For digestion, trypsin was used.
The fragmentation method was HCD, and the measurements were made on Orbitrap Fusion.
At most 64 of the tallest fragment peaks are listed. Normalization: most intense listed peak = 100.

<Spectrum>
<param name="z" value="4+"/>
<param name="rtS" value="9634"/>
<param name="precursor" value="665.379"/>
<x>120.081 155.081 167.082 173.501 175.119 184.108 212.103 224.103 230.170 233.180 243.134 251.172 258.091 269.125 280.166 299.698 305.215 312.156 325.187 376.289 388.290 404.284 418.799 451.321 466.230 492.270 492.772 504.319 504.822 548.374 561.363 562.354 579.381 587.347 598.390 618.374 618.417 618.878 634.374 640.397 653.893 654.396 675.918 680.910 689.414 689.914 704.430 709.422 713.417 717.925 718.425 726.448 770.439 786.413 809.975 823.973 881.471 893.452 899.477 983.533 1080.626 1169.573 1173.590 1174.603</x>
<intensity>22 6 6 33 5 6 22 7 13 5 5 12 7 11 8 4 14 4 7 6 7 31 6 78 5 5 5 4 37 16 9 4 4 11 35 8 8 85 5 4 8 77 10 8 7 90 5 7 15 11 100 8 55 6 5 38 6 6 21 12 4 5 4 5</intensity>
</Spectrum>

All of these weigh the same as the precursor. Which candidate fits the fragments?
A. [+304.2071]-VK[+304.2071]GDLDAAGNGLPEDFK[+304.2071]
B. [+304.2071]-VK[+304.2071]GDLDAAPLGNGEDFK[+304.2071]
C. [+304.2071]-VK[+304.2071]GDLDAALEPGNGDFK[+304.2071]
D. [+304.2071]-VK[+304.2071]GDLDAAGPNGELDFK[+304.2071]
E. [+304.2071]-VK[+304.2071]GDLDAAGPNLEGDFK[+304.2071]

E: [+304.2071]-VK[+304.2071]GDLDAAGPNLEGDFK[+304.2071]. The counts of b and y ions that match are 12 for A, 12 for B, 12 for C, 13 for D and 15 for E.

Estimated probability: 0.99
Ions assigned: 451.321 (y1+), 598.390 (y2+), 299.698 (y2++), 713.417 (y3+), 770.439 (y4+), 899.477 (y5+), 404.284 (b1+), 418.799 (b2++), 504.822 (b4++), 561.363 (b5++), 618.878 (b6++), 654.396 (b7++), 689.914 (b8++), 718.425 (b9++), 823.973 (b11++), 881.471 (y5-H2O+), 680.910 (b8-H2O++), 709.422 (b9-H2O++), 376.289 (a1+), 155.081 (internal GP), 184.108 (internal PN-CO), 212.103 (internal PN), 243.134 (internal LE), 269.125 (internal GPN), 325.187 (internal PNL), 120.081 (imm F), 305.215 (tag ion)